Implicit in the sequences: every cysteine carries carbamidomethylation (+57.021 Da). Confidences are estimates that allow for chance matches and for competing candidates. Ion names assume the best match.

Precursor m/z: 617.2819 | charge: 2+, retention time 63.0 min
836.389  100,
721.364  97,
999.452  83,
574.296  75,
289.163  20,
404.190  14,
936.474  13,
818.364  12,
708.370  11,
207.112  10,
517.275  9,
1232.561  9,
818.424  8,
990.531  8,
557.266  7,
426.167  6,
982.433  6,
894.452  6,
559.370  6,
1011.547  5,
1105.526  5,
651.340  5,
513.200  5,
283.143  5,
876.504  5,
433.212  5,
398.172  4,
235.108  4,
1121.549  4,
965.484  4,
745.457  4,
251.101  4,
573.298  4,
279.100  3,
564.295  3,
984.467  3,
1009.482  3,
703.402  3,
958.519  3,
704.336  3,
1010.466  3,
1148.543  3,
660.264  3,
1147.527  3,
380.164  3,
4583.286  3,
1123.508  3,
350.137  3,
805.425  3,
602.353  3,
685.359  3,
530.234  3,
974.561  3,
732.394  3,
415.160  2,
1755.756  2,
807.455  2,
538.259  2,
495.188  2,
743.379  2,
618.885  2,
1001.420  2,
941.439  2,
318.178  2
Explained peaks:
m/z 289.163: y2 +NR
m/z 404.190: y3 +D
m/z 517.275: y4 +L
m/z 574.296: y5 +G
m/z 721.364: y6 +F
m/z 836.389: y7 +D
m/z 999.452: y8 +Y
m/z 235.108: b2 +SF
m/z 398.172: b3 +Y
m/z 513.200: b4 +D
m/z 660.264: b5 +F
m/z 557.266: y5-NH3
m/z 704.336: y6-NH3
m/z 982.433: y8-NH3
m/z 380.164: b3-H2O
m/z 495.188: b4-H2O
m/z 207.112: a2
m/z 251.101: internal YD-CO
m/z 279.100: internal YD
m/z 426.167: internal FYD
m/z 433.212: internal DFGL
Top candidate: SFYDFGLDNR - almost certain
Modified residues: none
Intensity explained: 72%
Backbone bonds with an ion: 7 of 9
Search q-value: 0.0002
Neutral mass: 1232.549 Da

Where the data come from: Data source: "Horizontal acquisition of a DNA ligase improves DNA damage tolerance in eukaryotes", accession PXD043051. The sample comes from Adineta vaga. Conditions of this sample: material: whole animal soluble protein extract. The peptides result from digestion with trypsin. Spectra were acquired on timsTOF Pro.